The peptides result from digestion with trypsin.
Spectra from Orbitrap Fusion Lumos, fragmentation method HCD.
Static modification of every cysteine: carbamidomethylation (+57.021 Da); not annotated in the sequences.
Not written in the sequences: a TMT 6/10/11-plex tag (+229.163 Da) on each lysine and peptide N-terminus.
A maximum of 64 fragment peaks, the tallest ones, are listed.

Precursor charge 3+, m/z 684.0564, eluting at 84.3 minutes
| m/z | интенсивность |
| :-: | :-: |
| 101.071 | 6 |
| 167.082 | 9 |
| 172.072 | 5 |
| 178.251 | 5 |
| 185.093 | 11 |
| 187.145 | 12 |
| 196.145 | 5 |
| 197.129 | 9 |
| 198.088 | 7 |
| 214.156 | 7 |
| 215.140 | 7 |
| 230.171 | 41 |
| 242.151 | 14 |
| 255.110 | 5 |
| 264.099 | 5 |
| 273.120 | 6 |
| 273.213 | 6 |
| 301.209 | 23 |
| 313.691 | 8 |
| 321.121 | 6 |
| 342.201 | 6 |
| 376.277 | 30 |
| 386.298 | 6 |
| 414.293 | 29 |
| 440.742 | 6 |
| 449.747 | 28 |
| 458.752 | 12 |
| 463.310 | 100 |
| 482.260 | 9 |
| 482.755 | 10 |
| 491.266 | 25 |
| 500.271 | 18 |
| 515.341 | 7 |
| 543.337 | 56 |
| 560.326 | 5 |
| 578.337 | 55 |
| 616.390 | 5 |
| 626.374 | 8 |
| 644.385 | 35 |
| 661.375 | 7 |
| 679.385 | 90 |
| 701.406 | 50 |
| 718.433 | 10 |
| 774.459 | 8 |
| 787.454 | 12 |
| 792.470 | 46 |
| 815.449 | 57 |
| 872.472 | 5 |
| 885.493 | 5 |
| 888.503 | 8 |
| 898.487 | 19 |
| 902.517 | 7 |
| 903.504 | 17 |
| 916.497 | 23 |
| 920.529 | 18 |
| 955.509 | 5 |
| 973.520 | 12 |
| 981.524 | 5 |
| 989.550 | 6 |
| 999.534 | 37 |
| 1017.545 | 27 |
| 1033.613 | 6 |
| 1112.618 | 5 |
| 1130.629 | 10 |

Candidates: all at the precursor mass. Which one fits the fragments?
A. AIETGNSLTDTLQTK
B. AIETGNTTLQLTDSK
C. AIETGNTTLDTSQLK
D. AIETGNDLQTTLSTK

Result: B, AIETGNTTLQLTDSK.

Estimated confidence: 0.99
Annotation: 376.28 = y1 | 463.31 = y2 | 578.34 = y3 | 679.39 = y4 | 792.47 = y5 | 920.53 = y6 | 1033.61 = y7 | 301.21 = b1 | 414.29 = b2 | 543.34 = b3 | 644.39 = b4 | 701.41 = b5 | 815.45 = b6 | 916.50 = b7 | 1017.55 = b8 | 1130.63 = b9 | 560.33 = y3-H2O | 661.38 = y4-H2O | 774.46 = y5-H2O | 902.52 = y6-H2O | 903.50 = y6-NH3 | 626.37 = b4-H2O | 898.49 = b7-H2O | 999.53 = b8-H2O | 1112.62 = b9-H2O | 273.21 = a1 | 386.30 = a2 | 515.34 = a3 | 616.39 = a4 | 787.45 = a6 | 888.50 = a7 | 989.55 = a8 | 172.07 = internal GN | 187.15 = internal TL-CO | 197.13 = internal TL-H2O | 214.16 = internal LQ-CO | 215.14 = internal TL | 242.15 = internal LQ | 255.11 = internal TGN-H2O | 273.12 = internal TGN | 101.07 = immonium Q | 230.17 = intact tag